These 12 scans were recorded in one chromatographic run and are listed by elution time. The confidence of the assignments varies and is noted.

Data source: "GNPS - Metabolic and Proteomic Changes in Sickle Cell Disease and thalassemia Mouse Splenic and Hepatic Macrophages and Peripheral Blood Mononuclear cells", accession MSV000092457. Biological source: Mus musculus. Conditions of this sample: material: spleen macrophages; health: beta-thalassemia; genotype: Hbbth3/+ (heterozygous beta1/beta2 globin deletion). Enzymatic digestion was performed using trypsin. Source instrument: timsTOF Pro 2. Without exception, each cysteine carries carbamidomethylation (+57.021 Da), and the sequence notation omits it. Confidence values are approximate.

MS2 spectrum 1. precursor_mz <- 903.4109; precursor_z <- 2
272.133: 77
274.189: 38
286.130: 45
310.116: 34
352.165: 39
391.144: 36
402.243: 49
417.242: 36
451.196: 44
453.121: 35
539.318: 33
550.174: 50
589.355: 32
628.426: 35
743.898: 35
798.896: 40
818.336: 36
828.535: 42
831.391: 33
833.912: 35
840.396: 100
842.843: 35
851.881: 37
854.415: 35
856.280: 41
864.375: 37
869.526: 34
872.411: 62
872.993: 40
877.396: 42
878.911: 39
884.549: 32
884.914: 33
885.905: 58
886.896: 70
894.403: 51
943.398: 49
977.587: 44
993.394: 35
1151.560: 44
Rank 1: no peptide assigned

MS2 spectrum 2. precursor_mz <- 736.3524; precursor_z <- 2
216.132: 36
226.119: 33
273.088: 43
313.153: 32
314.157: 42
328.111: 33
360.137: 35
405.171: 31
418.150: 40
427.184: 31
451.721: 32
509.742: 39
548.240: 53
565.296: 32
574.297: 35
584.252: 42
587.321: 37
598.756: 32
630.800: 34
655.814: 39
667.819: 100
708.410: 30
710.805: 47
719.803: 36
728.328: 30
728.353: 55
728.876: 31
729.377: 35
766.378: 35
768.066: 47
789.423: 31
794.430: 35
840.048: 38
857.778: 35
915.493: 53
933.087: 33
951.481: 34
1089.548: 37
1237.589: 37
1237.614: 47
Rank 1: no confident match

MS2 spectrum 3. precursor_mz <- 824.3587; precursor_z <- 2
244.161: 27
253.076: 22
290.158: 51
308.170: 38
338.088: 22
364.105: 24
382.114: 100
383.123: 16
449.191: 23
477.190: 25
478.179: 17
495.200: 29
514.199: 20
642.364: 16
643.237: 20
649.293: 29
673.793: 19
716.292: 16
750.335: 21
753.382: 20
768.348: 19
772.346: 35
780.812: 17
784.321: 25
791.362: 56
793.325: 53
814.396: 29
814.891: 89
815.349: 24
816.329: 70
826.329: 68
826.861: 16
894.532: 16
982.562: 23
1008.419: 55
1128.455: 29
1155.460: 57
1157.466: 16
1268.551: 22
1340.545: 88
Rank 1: unassigned

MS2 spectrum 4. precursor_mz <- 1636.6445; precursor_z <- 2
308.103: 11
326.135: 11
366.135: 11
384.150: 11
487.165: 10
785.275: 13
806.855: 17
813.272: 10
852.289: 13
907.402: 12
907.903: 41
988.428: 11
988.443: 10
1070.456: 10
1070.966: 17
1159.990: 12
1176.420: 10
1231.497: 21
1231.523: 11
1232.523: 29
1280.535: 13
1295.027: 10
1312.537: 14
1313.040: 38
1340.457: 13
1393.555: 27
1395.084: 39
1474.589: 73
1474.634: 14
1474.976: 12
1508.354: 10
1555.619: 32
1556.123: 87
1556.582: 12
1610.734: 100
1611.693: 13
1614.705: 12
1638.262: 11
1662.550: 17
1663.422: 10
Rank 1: not identified

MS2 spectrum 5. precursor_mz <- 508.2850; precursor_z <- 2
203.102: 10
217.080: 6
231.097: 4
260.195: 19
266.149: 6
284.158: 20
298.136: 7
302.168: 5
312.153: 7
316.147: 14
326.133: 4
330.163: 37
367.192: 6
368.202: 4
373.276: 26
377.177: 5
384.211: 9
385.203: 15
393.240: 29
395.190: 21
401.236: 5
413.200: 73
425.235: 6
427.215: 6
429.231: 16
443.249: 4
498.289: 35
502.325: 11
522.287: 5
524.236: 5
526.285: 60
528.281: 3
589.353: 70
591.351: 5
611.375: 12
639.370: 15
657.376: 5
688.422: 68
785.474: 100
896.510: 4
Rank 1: TEPVETVLK [65%]; else anything else [35%]
Peak assignments:
203.102: 10 <a2>
217.080: 6 <?>
231.097: 4 <b2>
260.195: 19 <y2>
266.149: 6 <?>
284.158: 20 <?>
298.136: 7 <?>
302.168: 5 <?>
312.153: 7 <internal VET-18>
316.147: 14 <?>
326.133: 4 <?>
330.163: 37 <internal VET>
367.192: 6 <?>
368.202: 4 <?>
373.276: 26 <?>
377.177: 5 <?>
384.211: 9 <?>
385.203: 15 <?>
393.240: 29 <y7^2+>
395.190: 21 <?>
401.236: 5 <?>
413.200: 73 <?>
425.235: 6 <?>
427.215: 6 <b4>
429.231: 16 <internal VETV>
443.249: 4 <internal ETVL>
498.289: 35 <?>
502.325: 11 <?>
522.287: 5 <?>
524.236: 5 <?>
526.285: 60 <internal PVETV>
528.281: 3 <?>
589.353: 70 <y5>
591.351: 5 <?>
611.375: 12 <?>
639.370: 15 <internal PVETVL>
657.376: 5 <?>
688.422: 68 <y6>
785.474: 100 <y7>
896.510: 4 <y8-18>

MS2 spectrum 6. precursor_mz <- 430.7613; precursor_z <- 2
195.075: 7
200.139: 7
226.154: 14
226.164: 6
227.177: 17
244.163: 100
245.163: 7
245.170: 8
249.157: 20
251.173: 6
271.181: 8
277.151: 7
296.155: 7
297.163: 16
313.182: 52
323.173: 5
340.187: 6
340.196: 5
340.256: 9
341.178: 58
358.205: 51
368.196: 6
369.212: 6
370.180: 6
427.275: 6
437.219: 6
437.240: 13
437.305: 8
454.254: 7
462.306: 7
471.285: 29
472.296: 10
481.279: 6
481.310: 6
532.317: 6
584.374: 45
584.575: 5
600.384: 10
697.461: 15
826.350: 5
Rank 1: YLLLNPK [95%]
Peak assignments:
195.075: 7 <?>
200.139: 7 <?>
226.154: 14 <y2-18>
226.164: 6 <?>
227.177: 17 <?>
244.163: 100 <y2>
245.163: 7 <?>
245.170: 8 <?>
249.157: 20 <a2>
251.173: 6 <?>
271.181: 8 <?>
277.151: 7 <b2>
296.155: 7 <?>
297.163: 16 <?>
313.182: 52 <?>
323.173: 5 <?>
340.187: 6 <?>
340.196: 5 <y3-18>
340.256: 9 <internal LLL>
341.178: 58 <y3-17>
358.205: 51 <y3>
368.196: 6 <?>
369.212: 6 <?>
370.180: 6 <?>
427.275: 6 <?>
437.219: 6 <?>
437.240: 13 <?>
437.305: 8 <?>
454.254: 7 <y4-17>
462.306: 7 <?>
471.285: 29 <y4>
472.296: 10 <?>
481.279: 6 <?>
481.310: 6 <?>
532.317: 6 <?>
584.374: 45 <y5>
584.575: 5 <?>
600.384: 10 <?>
697.461: 15 <y6>
826.350: 5 <?>

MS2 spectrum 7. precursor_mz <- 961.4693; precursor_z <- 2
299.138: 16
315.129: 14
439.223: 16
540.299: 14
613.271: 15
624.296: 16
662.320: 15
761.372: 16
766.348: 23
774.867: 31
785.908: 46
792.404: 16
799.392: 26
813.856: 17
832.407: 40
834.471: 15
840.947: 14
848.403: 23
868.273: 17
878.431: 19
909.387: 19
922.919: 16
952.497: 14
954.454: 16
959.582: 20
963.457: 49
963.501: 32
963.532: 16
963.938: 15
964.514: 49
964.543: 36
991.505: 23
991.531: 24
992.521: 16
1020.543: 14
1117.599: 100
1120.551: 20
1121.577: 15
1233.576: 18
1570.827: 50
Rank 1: unassigned

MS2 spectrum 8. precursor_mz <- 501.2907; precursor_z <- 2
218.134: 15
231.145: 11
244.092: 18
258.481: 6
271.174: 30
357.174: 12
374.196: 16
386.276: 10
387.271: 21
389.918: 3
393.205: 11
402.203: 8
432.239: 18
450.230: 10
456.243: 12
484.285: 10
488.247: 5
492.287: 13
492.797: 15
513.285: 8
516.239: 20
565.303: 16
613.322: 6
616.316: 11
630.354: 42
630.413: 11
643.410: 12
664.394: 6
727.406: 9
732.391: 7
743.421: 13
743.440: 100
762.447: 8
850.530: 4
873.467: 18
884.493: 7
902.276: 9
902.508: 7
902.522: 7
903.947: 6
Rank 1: no reliable match

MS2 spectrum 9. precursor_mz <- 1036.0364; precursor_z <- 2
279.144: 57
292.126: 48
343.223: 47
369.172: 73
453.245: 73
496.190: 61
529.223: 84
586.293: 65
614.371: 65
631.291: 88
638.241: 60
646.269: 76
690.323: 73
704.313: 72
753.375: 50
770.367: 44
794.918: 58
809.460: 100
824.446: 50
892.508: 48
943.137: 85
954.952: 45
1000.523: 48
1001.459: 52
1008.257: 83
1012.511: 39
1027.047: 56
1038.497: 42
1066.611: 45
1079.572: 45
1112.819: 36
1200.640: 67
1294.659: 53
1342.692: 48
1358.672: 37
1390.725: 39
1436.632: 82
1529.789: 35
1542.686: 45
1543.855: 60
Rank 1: no reliable match

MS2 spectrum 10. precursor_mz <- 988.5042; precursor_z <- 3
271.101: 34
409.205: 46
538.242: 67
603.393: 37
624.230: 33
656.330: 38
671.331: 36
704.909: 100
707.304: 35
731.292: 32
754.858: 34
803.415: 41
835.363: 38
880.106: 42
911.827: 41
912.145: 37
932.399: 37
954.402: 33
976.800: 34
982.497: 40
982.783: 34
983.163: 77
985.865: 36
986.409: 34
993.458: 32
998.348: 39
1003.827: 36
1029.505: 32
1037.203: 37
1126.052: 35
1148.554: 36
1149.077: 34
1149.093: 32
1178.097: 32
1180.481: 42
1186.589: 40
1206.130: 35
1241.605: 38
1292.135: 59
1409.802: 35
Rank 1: no confident match

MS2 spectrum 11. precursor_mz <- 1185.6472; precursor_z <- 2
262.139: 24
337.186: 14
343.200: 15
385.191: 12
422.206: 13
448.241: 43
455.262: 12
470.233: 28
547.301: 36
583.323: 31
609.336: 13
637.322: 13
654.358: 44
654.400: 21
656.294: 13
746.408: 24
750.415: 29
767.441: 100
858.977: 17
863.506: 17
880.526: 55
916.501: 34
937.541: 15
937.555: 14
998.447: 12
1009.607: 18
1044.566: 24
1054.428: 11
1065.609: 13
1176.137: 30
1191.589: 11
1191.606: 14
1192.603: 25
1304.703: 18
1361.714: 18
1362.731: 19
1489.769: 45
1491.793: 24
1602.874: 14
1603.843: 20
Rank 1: no peptide assigned

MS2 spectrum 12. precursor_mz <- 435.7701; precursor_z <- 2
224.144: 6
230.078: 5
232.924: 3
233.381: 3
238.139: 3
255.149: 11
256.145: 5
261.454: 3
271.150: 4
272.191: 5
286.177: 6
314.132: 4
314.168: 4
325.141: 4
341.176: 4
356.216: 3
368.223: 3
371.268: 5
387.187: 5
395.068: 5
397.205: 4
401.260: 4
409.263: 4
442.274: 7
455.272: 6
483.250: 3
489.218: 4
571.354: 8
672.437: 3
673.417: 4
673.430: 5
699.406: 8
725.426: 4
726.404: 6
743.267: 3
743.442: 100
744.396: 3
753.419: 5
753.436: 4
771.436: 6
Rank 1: unidentified